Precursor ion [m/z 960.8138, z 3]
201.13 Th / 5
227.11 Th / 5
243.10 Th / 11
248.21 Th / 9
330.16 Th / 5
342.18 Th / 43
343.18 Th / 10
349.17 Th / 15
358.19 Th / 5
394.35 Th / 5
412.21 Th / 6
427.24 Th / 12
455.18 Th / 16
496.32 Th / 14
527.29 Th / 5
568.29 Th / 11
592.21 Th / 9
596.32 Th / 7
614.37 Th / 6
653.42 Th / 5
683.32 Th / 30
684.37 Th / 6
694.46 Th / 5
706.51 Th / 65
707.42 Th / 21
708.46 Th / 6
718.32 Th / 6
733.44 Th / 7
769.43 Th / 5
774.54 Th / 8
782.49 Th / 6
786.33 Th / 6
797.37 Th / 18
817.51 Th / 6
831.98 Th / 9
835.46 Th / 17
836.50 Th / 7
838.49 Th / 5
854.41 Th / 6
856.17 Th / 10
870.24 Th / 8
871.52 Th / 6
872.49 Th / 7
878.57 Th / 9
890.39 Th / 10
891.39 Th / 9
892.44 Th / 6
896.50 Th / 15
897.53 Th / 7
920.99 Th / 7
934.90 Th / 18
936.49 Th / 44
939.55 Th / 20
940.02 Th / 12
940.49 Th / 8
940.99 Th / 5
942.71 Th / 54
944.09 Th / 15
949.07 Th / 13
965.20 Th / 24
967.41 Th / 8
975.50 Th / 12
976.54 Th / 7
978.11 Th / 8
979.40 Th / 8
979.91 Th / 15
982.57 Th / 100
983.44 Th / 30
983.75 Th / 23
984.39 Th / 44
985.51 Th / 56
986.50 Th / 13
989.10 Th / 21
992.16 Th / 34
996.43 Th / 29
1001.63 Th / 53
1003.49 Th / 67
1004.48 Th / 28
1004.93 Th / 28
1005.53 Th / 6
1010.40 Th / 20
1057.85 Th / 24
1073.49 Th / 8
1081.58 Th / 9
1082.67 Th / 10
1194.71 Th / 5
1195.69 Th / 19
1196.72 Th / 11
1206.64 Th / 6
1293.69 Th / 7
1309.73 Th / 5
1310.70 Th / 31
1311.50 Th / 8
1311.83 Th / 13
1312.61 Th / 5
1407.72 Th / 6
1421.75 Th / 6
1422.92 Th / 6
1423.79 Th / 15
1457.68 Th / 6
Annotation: y2 +TK at 248.21, y3 +T at 349.17, y4 +F at 496.32, y6 +PL at 706.51, y7 +E at 835.46, y8 +F at 982.57, y9 +V at 1081.58, y10 +N at 1195.69, y11 +D at 1310.70, y12 +I at 1423.79, y16^2 at 939.55, y17^2 +I at 996.43, b2 +LE at 243.10, b5 +FSD at 592.21, b9 at 890.39, b10 +I at 1003.49, b14 at 1457.68, y11-17 at 1293.69, b7-18 at 718.32, b9-18 at 872.49, b10-18 at 985.51, a10 at 975.50, y6 isotope at 707.42, y7 isotope at 836.50, y8 isotope at 983.44, b10-18 isotope at 986.50, b10 isotope at 1004.48, y10 isotope at 1196.72, y11 isotope at 1311.50
Best candidate: LEFSDSGPGIPEDIIDNVFEPLFTTK (confident, 99%)
Mods: none; Mass error: +2.7 ppm; Backbone bonds with an ion: 14 of 25; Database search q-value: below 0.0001; Organism: Nitrosopumilus maritimus; Observed mass: 2879.420 Da; Residues the ladder does not order: L1-E2, F3-D5, S6-G9, P11-I14, P21-L22, T25-K26

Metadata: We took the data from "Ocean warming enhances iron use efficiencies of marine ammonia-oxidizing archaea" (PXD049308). Material from Nitrosopumilus maritimus SCM1 was analysed. The sample: strain: SCM1; material: whole cells; medium: trace metal clean medium with 1 mM ammonia. The protease here was trypsin. Data acquired on Orbitrap Fusion. Fragment m/z values are accurate only to about 0.5.